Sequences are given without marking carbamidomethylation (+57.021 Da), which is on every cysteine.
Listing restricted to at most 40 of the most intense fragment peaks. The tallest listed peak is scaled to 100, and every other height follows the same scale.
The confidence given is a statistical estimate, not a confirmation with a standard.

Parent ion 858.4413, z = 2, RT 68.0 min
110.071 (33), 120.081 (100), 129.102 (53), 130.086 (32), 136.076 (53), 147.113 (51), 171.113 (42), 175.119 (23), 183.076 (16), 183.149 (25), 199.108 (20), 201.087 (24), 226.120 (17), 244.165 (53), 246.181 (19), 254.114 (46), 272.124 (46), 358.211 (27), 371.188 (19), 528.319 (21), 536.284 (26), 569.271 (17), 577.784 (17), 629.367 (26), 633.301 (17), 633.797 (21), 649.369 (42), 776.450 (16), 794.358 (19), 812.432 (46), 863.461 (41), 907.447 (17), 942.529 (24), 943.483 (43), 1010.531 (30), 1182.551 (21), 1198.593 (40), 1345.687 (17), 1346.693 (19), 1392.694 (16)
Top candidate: [Acetyl]-ASAVDELQKDLEEVK
Probability correct: 90%
Theoretical neutral mass: 1714.8625 Da; Matched intensity: 26%; Cleavages seen: 5 of 14; Protein match: Calcyclin-binding protein (LOC100344315, A0A5F9CF19)
Annotated peaks:
129.102  y(1)-18
130.086  y(1)-17
147.113  y(1)
183.076  b(2)-18
201.087  b(2)
246.181  y(2)
254.114  b(3)-18
272.124  b(3)
1345.687  y(11)
1346.693  y(11) iso1

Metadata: Sample species: Oryctolagus cuniculus. Recorded for this sample: material: brain-derived extracellular vesicles. The enzyme used for digestion was trypsin. The measurements were made on Orbitrap Exploris 240.